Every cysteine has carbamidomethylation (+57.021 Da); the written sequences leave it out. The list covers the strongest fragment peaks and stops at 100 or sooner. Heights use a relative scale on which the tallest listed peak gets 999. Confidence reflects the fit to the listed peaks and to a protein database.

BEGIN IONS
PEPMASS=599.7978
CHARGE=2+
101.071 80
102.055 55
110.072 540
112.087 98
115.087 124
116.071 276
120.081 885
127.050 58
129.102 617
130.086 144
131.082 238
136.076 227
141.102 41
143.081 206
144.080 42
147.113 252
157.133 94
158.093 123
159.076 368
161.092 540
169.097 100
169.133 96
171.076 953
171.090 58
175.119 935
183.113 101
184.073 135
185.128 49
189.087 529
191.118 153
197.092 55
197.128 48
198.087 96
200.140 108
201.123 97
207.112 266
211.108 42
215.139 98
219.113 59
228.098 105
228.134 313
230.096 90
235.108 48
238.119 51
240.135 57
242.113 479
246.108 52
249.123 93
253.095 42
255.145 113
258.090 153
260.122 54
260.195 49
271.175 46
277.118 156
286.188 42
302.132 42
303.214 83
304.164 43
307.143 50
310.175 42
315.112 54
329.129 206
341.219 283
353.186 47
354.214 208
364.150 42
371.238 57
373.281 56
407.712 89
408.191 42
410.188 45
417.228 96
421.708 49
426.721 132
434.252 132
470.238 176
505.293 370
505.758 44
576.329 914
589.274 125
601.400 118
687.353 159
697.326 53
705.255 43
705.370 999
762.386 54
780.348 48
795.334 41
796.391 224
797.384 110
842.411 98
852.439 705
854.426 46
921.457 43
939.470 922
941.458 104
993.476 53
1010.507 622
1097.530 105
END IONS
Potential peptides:
  TSASFEAAMKR - high
Monoisotopic mass: 1197.5812 Da
Intensity explained: 63%
Protein: Multifunctional protein pyr-3 (pyr-3, Q7S8A6)
Organism: Neurospora crassa
Observed mass: 1197.581 Da
Order taken from the database: none
Fragment annotation: 102.055 is immonium E; 112.087 is immonium R-17; 115.087 is int AA-28; 120.081 is immonium F; 131.082 is int SA-28; 143.081 is int AA; 158.093 is y1-17; 159.076 is int SA; 161.092 is a2; 171.076 is b2-18; 175.119 is y1; 189.087 is b2; 207.112 is int SF-28; 228.098 is int SAS-18; 235.108 is int SF; 242.113 is b3-18; 246.108 is int SAS; 249.123 is int FE-28; 260.122 is b3; 277.118 is int FE; 286.188 is y2-17; 303.214 is y2; 353.186 is y6^2; 364.150 is int SFE; 417.228 is y3-17; 426.721 is y7^2; 434.252 is y3; 470.238 is y8^2; 505.293 is y4; 505.758 is y9^2; 576.329 is y5; 687.353 is y6-18; 705.370 is y6; 852.439 is y7; 921.457 is y8-18; 939.470 is y8; 993.476 is y9-17; 1010.507 is y9; 1097.530 is y10

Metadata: The sample is from Neurospora crassa. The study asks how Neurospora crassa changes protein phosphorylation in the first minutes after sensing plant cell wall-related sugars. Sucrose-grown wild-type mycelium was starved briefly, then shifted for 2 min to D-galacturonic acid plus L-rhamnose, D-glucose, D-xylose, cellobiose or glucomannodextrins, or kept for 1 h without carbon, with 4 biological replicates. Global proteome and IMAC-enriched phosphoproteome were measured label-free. Sample details: strain: FGSC 2489; genotype: wild type; medium: Vogel's salts, pre-grown on 2% sucrose; treatment: glucomannodextrins; dose: 2 mM; time: 2 minute. Digested with trypsin. What were the spectra measured on? Q Exactive.